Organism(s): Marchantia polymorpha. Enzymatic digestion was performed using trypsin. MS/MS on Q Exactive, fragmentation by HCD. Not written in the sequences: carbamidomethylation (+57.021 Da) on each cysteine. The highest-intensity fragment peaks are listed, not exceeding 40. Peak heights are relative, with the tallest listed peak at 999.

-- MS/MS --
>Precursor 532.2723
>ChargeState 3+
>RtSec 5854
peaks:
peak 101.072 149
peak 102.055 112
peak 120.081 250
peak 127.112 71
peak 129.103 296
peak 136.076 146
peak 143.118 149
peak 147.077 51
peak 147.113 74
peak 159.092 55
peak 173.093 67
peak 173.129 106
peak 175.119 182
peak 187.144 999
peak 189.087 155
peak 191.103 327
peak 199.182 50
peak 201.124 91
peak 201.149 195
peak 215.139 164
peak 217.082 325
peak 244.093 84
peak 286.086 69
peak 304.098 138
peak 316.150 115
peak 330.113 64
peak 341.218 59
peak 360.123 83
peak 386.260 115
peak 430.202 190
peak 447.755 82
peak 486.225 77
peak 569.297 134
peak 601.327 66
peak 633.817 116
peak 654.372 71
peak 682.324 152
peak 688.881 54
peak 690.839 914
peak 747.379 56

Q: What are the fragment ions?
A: 175.119 (y1) | 447.755 (y7^2) | 569.297 (y9^2) | 633.817 (y10^2) | 690.839 (y11^2) | 747.379 (y12^2) | 215.139 (b2) | 601.327 (y5-NH3) | 682.324 (y11-NH3^2) | 187.144 (a2) | 244.093 (int(NE)) | 102.055 (Imm-E) | 136.076 (Imm-Y)

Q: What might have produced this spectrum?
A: TLNENEYIGMVRR, probability 99%

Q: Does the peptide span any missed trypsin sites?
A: Uncut after R12; total 1.

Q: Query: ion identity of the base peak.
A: The peak at m/z 187.144 belongs to a2, i.e. the first 2 residues (TL), charge 1+, minus CO.

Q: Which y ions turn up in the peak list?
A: y1, y7, y9, y10, y11 and y12.

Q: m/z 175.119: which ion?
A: The peak at m/z 175.119 belongs to y1, i.e. the last residue (R), charge 1+.